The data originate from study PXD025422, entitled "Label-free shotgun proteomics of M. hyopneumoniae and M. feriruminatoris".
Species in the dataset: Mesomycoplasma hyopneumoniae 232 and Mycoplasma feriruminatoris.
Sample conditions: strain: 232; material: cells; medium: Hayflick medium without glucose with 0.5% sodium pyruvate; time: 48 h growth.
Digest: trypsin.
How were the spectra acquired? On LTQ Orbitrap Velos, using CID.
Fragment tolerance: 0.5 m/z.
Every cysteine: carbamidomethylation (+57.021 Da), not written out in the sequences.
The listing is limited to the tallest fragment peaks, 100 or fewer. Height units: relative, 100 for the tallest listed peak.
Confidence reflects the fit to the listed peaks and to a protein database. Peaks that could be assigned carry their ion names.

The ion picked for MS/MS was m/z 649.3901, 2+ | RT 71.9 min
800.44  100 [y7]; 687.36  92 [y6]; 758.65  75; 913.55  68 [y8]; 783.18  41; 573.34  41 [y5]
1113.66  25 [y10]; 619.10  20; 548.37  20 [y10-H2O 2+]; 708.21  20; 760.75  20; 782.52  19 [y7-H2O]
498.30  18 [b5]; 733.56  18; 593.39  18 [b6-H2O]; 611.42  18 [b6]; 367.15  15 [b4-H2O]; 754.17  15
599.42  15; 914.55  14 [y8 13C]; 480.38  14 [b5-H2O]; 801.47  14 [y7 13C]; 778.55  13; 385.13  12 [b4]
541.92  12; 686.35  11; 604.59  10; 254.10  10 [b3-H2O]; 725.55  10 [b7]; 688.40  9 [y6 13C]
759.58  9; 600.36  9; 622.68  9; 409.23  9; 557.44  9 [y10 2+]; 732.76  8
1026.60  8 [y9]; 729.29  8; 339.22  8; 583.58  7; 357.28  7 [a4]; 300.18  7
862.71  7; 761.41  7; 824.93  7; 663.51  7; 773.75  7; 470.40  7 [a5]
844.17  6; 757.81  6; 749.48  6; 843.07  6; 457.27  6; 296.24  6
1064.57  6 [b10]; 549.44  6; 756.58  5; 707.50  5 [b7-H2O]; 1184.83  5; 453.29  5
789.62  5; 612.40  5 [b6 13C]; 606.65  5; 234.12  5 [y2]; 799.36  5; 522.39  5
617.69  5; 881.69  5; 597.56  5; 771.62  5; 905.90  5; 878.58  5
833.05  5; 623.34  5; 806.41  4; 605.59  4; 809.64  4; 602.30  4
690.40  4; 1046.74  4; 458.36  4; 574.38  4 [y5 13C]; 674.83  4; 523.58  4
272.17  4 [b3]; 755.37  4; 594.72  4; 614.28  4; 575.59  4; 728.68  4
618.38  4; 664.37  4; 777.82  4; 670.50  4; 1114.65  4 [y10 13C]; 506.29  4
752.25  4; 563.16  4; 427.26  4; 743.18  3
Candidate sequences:
  IASIILNPEISK: 99%
Molecular formula: C59H104N14O18; Explained intensity: 50%; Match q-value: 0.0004; Source protein: Putattive pts system, fructose-specific IIABC component (mhp490, Q600G5); Location: 118-129; Organism: Mesomycoplasma hyopneumoniae; Measured neutral mass: 1296.766 Da